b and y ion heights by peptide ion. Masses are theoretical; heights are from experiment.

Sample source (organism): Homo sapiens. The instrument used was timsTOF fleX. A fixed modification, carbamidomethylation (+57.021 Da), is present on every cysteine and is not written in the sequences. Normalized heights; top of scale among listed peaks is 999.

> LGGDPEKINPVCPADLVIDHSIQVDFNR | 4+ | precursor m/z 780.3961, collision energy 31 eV
343.161 756 b4
436.230 285 y3
511.269 730 b10++
551.257 344 y4
560.803 999 b11++
569.257 747 b6
640.819 504 b12++
697.352 76 b7
778.384 302 y6
778.415 193 y13++
835.928 546 y14++
838.919 529 b16++
871.447 747 y15++
888.453 437 b17++
891.468 361 y7
919.973 445 y16++
924.479 395 b9
978.500 420 y8
999.989 873 y17++
1002.509 344 b19++
1098.049 638 y19++
1115.559 227 y9
1120.600 361 b11
1155.071 336 y20++
1280.630 344 b12

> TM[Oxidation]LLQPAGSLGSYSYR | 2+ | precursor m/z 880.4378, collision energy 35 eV
362.174 999 b3
475.258 541 b4
700.370 481 b6
732.331 493 y6
771.407 746 b7
932.447 481 y8
989.469 493 y9
1028.545 421 b10
1060.506 373 y10
1157.559 806 y11
1285.617 313 y12
1511.785 457 y14

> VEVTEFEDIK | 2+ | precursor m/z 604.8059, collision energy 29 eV
229.118 441 b2
260.197 70 y2
328.187 341 b3
375.224 426 y3
429.234 318 b4
504.266 163 y4
558.277 441 b5
651.335 635 y5
705.345 186 b6
780.377 403 y6
881.425 999 y7
949.415 472 b8
980.494 681 y8
1062.499 356 b9
1109.536 341 y9

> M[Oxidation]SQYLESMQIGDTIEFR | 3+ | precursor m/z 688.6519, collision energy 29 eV
363.133 212 b3
451.230 303 y3
475.751 545 y8++
526.197 447 b4
539.780 719 y9++
564.314 409 y4
605.300 598 y10++
639.281 469 b5
665.362 568 y5
713.338 613 y12++
768.323 628 b6
780.389 310 y6
837.410 999 y7
855.355 416 b7
950.494 704 y8
958.957 515 y16++
986.396 220 b8
1078.553 522 y9
1114.454 590 b9

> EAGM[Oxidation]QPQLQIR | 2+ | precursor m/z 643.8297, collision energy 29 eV
405.144 523 b4
416.262 999 y3
529.346 421 y4
533.202 605 b5
657.404 251 y5
754.457 768 y6
871.398 190 b8
882.516 279 y7
1029.551 353 y8
1086.572 238 y9
1112.541 184 b10

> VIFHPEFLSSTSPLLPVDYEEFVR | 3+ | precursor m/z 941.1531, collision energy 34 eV
497.287 300 b4
535.787 227 b9++
550.298 422 y4
577.280 658 y9++
629.827 366 b11++
633.822 503 y10++
673.343 536 b12++
679.341 89 y5
721.869 926 b13++
723.382 187 b6
738.890 544 y12++
778.411 552 b14++
782.406 495 y13++
834.953 999 b15++
842.404 398 y6
870.451 309 b7
876.446 471 y15++
883.480 772 b16++
933.014 447 b17++
957.431 89 y7
983.535 268 b8
1056.500 162 y8
1070.567 268 b9
1072.059 406 b19++
1153.552 966 y9
1157.599 162 b10
1258.647 414 b11
1266.636 73 y10
1274.636 333 b22++
1345.679 292 b12
1476.773 357 y12
1555.816 333 b14
1668.900 309 b15

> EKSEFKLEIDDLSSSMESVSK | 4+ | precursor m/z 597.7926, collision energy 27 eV
333.213 240 y3
420.245 423 y4
549.288 362 y5
610.314 459 b10++
621.288 290 b5
667.827 999 b11++
680.328 296 y6
724.369 403 b12++
749.383 245 b6
767.360 133 y7
767.885 255 b13++
854.392 255 y8
941.424 51 y9
1104.594 194 b9
1219.620 107 b10

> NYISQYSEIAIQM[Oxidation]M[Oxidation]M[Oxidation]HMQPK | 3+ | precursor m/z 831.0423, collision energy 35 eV
244.166 230 y2
278.114 787 b2
372.224 469 y3
391.198 919 b3
478.230 424 b4
541.219 548 y8++
606.288 469 b5
661.790 858 y10++
697.308 80 y11++
753.850 433 y12++
787.359 106 y6
818.372 442 y13++
861.888 548 y14++
943.419 637 y15++
1007.449 760 y16++
1050.965 999 y17++
1081.430 256 y8
1107.507 539 y18++
1209.488 248 y9

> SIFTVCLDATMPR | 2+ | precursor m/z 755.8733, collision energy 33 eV
348.192 407 b3
403.212 438 y3
449.239 254 b4
504.260 415 y4
548.308 254 b5
575.297 69 y5
690.324 830 y6
708.339 246 b6
803.408 784 y7
821.423 484 b7
963.439 999 y8
1062.507 246 y9
1108.534 115 b10
1163.555 323 y10
1239.575 315 b11
1310.623 207 y11

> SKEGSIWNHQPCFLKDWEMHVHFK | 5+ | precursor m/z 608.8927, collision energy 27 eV
345.177 911 b3
399.708 999 y6++
402.198 648 b4
431.240 296 y3
489.230 560 b5
530.309 230 y4
557.269 604 y8++
602.314 571 b6
614.782 241 y9++
678.830 439 y10++
712.822 790 b12++
735.372 680 y11++
786.357 966 b13++
788.394 736 b7
798.408 241 y6
888.921 889 y13++
937.447 549 y14++
1070.006 274 y16++
1113.530 198 y8
1167.554 263 b10
1228.557 450 y9
1276.609 241 y19++
1356.652 450 y10

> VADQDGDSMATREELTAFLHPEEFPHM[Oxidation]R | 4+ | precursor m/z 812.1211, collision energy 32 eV
414.198 111 b4
529.225 814 b5
556.266 691 y4
753.312 999 b14++
1025.973 888 b19++
1058.472 481 y8

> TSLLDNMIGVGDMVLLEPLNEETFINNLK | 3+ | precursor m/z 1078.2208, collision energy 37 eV
488.283 614 y4
601.367 289 y5
644.325 108 b6
716.378 867 y12++
775.365 301 b7
780.899 999 y13++
888.450 229 b8
1044.539 361 b10
1095.062 734 y19++
1173.106 578 y21++
1431.748 253 y12

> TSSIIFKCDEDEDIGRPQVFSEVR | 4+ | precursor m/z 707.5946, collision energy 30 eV
490.262 999 y4
587.820 698 y10++
644.362 408 y11++
701.875 516 y12++
766.397 548 y13++
823.910 666 y14++
888.432 838 y15++
937.481 870 b8
1025.960 644 y17++
1052.508 580 b9
1181.551 644 b10